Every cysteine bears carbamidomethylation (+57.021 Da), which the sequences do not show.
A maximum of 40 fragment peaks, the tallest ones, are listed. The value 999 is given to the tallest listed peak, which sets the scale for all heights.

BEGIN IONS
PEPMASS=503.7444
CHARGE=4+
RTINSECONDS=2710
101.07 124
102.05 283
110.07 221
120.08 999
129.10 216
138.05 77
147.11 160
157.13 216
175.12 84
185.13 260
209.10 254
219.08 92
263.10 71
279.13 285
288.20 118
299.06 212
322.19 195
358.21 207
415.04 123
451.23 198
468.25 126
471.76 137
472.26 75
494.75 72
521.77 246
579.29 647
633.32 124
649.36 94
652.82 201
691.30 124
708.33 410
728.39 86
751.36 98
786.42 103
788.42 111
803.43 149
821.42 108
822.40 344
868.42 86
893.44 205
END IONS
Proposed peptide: AHLEQEFDAGQHYKPNK
Probability: 0.99
Modifications: none
Chemical formula: C89H130N26O28
Precursor error: -3.1 ppm
Matched intensity: 62%
Bond coverage: 10 of 16
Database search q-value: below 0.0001
Measured neutral mass: 2010.948 Da
Labelled peaks:
120.08 imm. F
579.29 b5
708.33 b6
102.05 imm. E
209.10 b2
521.77 y9 2+
110.07 imm. H
129.10 y1-H2O
358.21 y3
893.44 y15-H2O 2+
652.82 y11 2+
451.23 b4
322.19 b3
147.11 y1
101.07 imm. Q
691.30 b6-NH3
786.42 y6
649.36 y5
263.10 internal-FD

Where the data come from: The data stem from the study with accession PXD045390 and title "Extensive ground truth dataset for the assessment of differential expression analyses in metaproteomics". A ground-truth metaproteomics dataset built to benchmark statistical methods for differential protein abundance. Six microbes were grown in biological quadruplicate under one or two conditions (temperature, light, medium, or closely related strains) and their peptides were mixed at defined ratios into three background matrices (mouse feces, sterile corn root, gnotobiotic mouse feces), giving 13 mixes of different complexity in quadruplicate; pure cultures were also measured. Digested with trypsin. Precursors were fragmented using HCD; instrument: Orbitrap Exploris 480.